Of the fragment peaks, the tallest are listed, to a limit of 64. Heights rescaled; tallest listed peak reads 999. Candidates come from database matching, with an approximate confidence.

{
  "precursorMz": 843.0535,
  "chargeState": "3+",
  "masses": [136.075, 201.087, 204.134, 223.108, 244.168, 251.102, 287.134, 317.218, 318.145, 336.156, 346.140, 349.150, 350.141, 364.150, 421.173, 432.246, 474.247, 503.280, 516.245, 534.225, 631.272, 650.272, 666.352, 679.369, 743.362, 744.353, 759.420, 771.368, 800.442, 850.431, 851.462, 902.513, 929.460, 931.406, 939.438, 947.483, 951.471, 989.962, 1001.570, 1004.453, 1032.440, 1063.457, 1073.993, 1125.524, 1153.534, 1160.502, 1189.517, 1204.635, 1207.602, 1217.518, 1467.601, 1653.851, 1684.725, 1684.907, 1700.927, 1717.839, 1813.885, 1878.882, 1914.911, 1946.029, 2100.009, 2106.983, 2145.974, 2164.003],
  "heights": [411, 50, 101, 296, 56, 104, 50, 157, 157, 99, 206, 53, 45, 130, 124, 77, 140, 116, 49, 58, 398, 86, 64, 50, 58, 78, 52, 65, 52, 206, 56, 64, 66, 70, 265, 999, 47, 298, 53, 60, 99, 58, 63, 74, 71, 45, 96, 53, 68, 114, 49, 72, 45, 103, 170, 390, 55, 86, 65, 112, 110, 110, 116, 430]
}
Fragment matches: 204.134 (y(2)), 317.218 (y(3)), 432.246 (y(4)), 503.280 (y(5)), 666.352 (y(6)), 850.431 (y(8)), 947.483 (y(9)), 474.247 (y(9)^2+), 1717.839 (y(15)), 939.438 (y(16)^2+), 989.962 (y(17)^2+), 2106.983 (y(18)), 2164.003 (y(19)), 201.087 (b(2)), 364.150 (b(3)), 421.173 (b(4)), 650.272 (b(6)), 1063.457 (b(9)), 1160.502 (b(10)), 1467.601 (b(12)), 931.406 (b(16)^2+), 929.460 (y(9)-H2O), 1653.851 (y(15)-CH4SO), 1914.911 (y(17)-CH4SO), 2100.009 (y(19)-CH4SO), 2145.974 (y(19)-H2O), 1073.993 (y(19)-NH3^2+), 346.140 (b(3)-H2O), 336.156 (a(3)), 223.108 (SY-CO internal), 251.102 (SY internal), 287.134 (GQT internal), 349.150 (YGQ internal), 516.245 (PPSYA internal), 631.272 (PPSYAD internal), 771.368 (PRPM(ox)C(cam)I internal), 136.075 (immonium Y)
Assignment: (ac)-ASYGQTC(cam)PRPM(ox)C(cam)IPPSYADLGK [0.99]
Calculated mass: 2526.1342 Da
Mass error: +1.8 ppm
Bonds covered: 16 of 21
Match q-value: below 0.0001
Neutral mass: 2526.139 Da

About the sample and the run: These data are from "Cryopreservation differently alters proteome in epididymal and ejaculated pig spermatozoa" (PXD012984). Sample origin: Sus scrofa domesticus. The proteins were cleaved with trypsin. Measurements were performed with TripleTOF 5600 as the instrument.